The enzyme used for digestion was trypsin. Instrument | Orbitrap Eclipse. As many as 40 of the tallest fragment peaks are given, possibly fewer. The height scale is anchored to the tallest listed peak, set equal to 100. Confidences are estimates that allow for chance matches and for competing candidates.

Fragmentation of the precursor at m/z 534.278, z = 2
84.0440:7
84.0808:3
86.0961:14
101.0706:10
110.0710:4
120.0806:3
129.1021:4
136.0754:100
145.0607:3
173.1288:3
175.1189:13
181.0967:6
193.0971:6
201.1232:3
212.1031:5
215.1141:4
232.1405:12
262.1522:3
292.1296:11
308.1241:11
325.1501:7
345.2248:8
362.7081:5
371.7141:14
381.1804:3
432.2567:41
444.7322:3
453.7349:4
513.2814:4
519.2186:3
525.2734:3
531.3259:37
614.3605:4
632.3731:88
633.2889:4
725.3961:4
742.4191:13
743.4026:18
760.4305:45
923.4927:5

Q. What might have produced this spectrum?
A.
#1 SGYQTVSIGR (prob. 99%)

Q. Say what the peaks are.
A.
- 175.1189: y1
- 232.1405: y2
- 345.2248: y3
- 432.2567: y4
- 531.3259: y5
- 632.3731: y6
- 760.4305: y7
- 923.4927: y8
- 145.0607: b2
- 308.1241: b3
- 215.1141: y2-NH3
- 614.3605: y6-H2O
- 742.4191: y7-H2O
- 743.4026: y7-NH3
- 371.7141: y7-H2O++
- 453.7349: y8-NH3++
- 519.2186: b5-H2O
- 525.2734: precursor-H2O++
- 173.1288: int. TV-CO
- 201.1232: int. TV
- 292.1296: int. YQ
- 84.0440: imm Q-NH3
- 86.0961: imm L/I
- 101.0706: imm Q
- 136.0754: imm Y

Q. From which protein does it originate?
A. Uncharacterized protein (TGME49_320030, A0A125YRH1), residues 178 to 187.

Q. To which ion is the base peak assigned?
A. The ion imm Y gives the peak at m/z 136.0754; it corresponds to the immonium ion of tyrosine.

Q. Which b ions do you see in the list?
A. b2 and b3.